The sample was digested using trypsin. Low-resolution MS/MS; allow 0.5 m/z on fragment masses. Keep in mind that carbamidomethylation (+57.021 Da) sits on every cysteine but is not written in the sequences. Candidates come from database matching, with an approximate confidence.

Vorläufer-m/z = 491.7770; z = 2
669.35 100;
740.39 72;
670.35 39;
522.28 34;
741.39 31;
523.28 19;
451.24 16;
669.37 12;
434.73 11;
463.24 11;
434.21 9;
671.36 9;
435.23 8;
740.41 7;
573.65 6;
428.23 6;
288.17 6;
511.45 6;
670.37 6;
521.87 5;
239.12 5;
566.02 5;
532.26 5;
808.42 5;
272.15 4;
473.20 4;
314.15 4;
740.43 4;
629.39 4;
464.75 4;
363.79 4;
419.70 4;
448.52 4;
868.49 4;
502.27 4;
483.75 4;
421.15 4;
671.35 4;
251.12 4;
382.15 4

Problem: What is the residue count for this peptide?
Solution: The peptide has 7 residues.

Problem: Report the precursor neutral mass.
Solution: Neutral mass = 2 × (m/z − 1.00728) = 981.539 Da.

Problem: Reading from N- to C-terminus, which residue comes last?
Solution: Arginine, written R.

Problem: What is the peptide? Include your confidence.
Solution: K[GG]AFAYLR (very strong, 99%)

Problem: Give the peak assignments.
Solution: y5 = 669.35 | y6 = 740.39 | y4 = 522.28 | y3 = 451.24 | y3-17 = 434.21 | y2 = 288.17 | b4 = 532.26 | b6 = 808.42 | b2 = 314.15

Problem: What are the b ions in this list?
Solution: b2, b4 and b6.

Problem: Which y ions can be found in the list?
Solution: y2, y3, y4, y5 and y6.

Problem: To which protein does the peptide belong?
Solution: 60S large subunit ribosomal protein uL22 (A0A7L5NT26), residues 45 to 51.